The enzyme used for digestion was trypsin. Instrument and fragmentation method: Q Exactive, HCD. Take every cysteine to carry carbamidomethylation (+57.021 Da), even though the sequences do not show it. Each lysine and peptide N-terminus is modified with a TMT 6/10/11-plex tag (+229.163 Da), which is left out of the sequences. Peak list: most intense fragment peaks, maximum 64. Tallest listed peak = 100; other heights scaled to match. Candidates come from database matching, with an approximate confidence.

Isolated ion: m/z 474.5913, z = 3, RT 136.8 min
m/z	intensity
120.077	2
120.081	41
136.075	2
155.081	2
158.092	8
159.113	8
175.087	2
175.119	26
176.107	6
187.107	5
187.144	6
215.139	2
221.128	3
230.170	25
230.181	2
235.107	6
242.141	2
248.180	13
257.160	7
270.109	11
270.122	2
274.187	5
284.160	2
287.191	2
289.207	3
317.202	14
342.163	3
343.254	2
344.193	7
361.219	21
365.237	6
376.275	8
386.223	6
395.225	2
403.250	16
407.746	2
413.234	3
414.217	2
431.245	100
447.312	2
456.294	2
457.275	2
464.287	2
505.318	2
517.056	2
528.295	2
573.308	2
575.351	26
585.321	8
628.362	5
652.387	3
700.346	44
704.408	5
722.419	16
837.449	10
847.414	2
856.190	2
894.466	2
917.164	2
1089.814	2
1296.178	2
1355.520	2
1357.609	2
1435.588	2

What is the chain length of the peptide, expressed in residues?
Length: 11 residues.

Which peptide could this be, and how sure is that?
* SNPGDFTLSVR (confident)

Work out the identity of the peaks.
immonium F at 120.081, PG internal at 155.081, y1-NH3+ at 158.092, SV-CO internal at 159.113, y1+ at 175.119, SV internal at 187.107, TL-CO internal at 187.144, TL internal at 215.139, intact tag at 230.170, y2-NH3+ at 257.160, PGD internal at 270.109, y2+ at 274.187, a1+ at 289.207, b1+ at 317.202, y3-NH3+ at 344.193, y3+ at 361.219, a2+ at 403.250, b2-H2O+ at 413.234, b2-NH3+ at 414.217, b2+ at 431.245, y4-H2O+ at 456.294, y4-NH3+ at 457.275, b3+ at 528.295, y5+ at 575.351, b4+ at 585.321, b5+ at 700.346, y6-H2O+ at 704.408, y6+ at 722.419, y7+ at 837.449, b6+ at 847.414, y8+ at 894.466

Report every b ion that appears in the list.
b1, b2, b3, b4, b5 and b6.

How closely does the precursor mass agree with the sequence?
Computed m/z 474.5911, giving +0.5 ppm error.

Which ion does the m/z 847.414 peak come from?
m/z 847.414 represents b6+, namely the first 6 residues (SNPGDF), charge 1+.

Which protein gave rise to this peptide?
Tyrosine-protein phosphatase non-receptor type 11 (PTPN11, Q06124), residues 36 to 46.